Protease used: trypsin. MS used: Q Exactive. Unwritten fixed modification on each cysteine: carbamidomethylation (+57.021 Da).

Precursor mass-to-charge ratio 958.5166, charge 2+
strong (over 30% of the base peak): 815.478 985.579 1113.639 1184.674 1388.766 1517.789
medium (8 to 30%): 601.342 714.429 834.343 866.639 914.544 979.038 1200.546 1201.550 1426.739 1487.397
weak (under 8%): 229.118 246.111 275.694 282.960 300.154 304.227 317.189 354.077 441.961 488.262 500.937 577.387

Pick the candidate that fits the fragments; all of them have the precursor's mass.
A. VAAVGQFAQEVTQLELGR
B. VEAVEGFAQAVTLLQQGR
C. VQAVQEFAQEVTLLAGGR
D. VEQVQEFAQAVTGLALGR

B, that is, VEAVEGFAQAVTLLQQGR. b and y ions that find a matching peak: 0 for A, 12 for B, 0 for C and 2 for D.

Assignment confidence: firm
Matched peaks: 229.118 b2, 300.154 b3, 488.262 y4, 601.342 y5, 714.429 y6, 815.478 y7, 914.544 y8, 985.579 y9, 1113.639 y10, 1184.674 y11, 1388.766 y13, 1517.789 y14